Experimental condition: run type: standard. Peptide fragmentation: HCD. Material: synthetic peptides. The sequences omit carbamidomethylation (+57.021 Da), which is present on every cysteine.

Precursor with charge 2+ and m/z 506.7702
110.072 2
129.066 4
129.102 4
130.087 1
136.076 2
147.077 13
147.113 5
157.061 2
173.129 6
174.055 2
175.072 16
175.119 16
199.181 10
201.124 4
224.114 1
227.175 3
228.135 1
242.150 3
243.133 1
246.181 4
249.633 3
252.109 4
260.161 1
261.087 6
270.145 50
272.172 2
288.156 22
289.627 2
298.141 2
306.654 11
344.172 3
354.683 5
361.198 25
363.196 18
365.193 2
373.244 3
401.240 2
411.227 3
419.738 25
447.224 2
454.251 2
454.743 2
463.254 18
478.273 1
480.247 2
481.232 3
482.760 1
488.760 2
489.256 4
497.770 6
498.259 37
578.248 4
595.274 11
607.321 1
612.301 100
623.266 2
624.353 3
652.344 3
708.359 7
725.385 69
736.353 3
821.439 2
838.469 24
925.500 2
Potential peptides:
1. SSLINHWR (99%)
Modified residues: none
Formula: C45H69N15O12
Theoretical neutral mass: 1011.5250 Da
Precursor error: +0.8 ppm
Bonds covered: 7 of 7
Residues the ladder does not order: none
What each peak is:
m/z 612.301: y4
m/z 725.385: y5
m/z 270.145: b3-H2O
m/z 498.259: y3
m/z 361.198: y2
m/z 419.738: y6++
m/z 838.469: y6
m/z 288.156: b3
m/z 363.196: y5++
m/z 463.254: y7++
m/z 175.119: y1
m/z 175.072: b2
m/z 147.077: a2
m/z 595.274: y4-NH3
m/z 306.654: y4++
m/z 199.181: LI-CO internal
m/z 708.359: y5-NH3
m/z 497.770: p-H2O++
m/z 173.129: SL-CO internal
m/z 354.683: y5-NH3++
m/z 201.124: SL internal
m/z 252.109: NH internal
m/z 652.344: b6
m/z 411.227: y6-NH3++
m/z 227.175: LI internal
m/z 373.244: a4
m/z 344.172: y2-NH3
m/z 481.232: y3-NH3
m/z 454.743: y7-NH3++
m/z 925.500: y7
m/z 401.240: b4
m/z 454.251: y7-H2O++
m/z 110.072: imm H
m/z 365.193: INH internal
m/z 821.439: y6-NH3
m/z 157.061: b2-H2O
m/z 298.141: y4-NH3++
m/z 480.247: y3-H2O
m/z 228.135: IN internal
m/z 260.161: a3
m/z 224.114: NH-CO internal